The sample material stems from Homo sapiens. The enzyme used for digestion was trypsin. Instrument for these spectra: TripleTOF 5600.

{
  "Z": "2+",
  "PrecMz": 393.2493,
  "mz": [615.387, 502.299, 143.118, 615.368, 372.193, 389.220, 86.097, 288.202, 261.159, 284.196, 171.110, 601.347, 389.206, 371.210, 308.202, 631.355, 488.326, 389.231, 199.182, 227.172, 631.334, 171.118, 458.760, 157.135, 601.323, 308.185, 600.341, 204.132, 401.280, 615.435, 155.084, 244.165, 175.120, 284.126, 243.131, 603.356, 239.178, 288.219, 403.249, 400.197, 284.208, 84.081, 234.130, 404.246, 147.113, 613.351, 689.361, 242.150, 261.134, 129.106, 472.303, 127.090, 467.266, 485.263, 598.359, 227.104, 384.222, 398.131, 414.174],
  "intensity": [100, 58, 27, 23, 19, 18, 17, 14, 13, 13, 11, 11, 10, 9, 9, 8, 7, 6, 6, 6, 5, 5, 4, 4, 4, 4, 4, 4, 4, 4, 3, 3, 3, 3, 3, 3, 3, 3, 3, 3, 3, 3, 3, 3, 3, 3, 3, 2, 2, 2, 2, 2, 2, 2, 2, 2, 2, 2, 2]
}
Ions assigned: 147.113 y1 +K, 204.132 y2 +G, 261.159 y3 +G, 389.220 y4 +Q, 502.299 y5 +I, 615.387 y6 +I, 171.110 b2 +GI, 284.196 b3 +I, 372.193 y4-NH3, 485.263 y5-NH3, 598.359 y6-NH3, 143.118 a2, 242.150 int IQ, 84.081 Imm-K-NH3, 86.097 Imm-L/I
Peptide call: GIIIQGGK [very high, 99%]
Formula: C35H64N10O10; Theoretical neutral mass: 784.4807 Da; Explained intensity: 58%; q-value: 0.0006; Protein: Neuropilin-1 (NRP1, O14786); Location: 497-504; Organism: Homo sapiens; Order taken from the database: G1-I2